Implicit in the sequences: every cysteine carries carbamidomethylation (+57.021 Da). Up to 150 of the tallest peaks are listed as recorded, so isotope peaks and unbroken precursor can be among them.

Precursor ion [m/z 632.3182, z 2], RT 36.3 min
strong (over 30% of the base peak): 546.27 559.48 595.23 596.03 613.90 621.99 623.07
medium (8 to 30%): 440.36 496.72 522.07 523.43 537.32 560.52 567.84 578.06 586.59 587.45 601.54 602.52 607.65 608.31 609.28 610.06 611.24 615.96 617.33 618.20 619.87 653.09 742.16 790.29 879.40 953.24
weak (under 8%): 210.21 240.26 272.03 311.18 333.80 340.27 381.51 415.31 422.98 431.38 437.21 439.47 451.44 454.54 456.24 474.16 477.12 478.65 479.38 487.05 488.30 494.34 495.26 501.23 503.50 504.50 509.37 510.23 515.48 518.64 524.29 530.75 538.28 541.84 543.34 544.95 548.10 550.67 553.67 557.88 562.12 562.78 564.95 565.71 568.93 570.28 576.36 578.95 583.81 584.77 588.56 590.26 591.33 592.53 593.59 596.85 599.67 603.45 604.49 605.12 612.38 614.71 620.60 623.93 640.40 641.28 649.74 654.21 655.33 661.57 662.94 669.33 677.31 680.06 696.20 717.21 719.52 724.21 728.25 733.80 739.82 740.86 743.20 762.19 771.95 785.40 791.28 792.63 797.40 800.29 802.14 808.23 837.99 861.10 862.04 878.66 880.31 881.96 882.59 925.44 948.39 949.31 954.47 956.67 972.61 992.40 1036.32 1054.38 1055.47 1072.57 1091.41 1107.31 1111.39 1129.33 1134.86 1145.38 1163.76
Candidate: GDVLHMHYTGK(+6), 99%
Formula: C49[13C]6H84N16O16S | Calculated monoisotopic mass: 1262.6173 Da | Bonds covered: 9 of 10 | Protein: Peptidyl-prolyl cis-trans isomerase FKBP2 (Fkbp2, P45878) | Location: 47-57 | Species: Mus musculus
Identified fragments: p-18(2+) 623.07, y9(2+) 546.27, y7 879.40, y6 742.16, y5 611.24, y8(2+) 496.72, y7(2+) 440.36, b5 522.07, y9-18(2+) 537.32, b8 953.24, b6 653.09, b7 790.29, y4 474.16, b10 1111.39, b9 1054.38, b9-18 1036.32, y7 isotope 880.31, y8 992.40, y5 isotope 612.38, y3 311.18, y6-18 724.21, y9 1091.41, b9 isotope 1055.47, y6 isotope 743.20, b6 isotope 654.21, b7 isotope 791.28

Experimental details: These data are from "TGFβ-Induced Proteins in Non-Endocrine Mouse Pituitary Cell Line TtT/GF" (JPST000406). In terms of species, the sample is from Mus musculus. Sample conditions: strain: TtT/GF; material: cultured cells; silac mix: vehicle (light) and SB431542 TGFβ receptor I inhibitor (heavy); fraction: fraction 17. Cleaved with trypsin. What were the spectra measured on? LTQ Orbitrap. Fragment tolerance: 0.5 m/z.